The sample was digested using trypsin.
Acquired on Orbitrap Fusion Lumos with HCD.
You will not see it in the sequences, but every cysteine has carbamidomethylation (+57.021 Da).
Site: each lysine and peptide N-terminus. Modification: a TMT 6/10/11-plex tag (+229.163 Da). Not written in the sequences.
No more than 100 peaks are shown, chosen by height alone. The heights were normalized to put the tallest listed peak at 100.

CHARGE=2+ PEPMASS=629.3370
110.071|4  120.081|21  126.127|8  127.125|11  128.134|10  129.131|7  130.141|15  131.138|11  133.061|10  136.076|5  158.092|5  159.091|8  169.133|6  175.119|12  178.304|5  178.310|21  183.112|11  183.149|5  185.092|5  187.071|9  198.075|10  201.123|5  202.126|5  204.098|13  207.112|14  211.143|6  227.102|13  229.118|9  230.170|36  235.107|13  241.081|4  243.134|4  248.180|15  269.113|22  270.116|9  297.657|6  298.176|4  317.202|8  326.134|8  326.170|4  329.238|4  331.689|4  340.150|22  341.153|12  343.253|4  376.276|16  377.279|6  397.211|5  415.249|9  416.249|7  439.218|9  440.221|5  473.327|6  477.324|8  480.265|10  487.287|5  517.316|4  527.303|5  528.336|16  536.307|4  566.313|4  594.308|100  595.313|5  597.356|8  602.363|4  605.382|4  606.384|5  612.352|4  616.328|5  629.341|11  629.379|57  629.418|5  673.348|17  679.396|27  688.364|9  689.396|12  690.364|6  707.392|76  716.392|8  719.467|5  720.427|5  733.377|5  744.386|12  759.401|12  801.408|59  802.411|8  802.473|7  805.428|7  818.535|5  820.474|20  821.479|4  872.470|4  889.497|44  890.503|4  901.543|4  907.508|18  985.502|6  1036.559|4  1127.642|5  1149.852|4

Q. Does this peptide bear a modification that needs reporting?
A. None to report.

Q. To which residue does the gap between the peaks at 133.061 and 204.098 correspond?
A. The separation is 71.037, consistent with alanine (A) at residue mass 71.037.

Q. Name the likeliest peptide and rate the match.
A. SYNLISFAN (confident, 99%)

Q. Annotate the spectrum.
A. 594.308 b3, 707.392 b4, 889.497 b6-H2O, 230.170 tag ion, 679.396 a4, 120.081 immonium F, 820.474 b5, 907.508 b6, 130.141 tag reporter, 204.098 y2, 127.125 tag reporter, 131.138 tag reporter, 629.341 prec²⁺, 128.134 tag reporter, 133.061 y1, 480.265 b2, 187.071 y2-NH3, 317.202 b1, 126.127 tag reporter, 129.131 tag reporter, 802.473 b5-H2O, 690.364 b4-NH3, 595.313 b3 iso1, 136.076 immonium Y, 821.479 b5 iso1, 890.503 b6-H2O iso1, 566.313 a3, 1036.559 b7-H2O

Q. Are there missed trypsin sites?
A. No, none.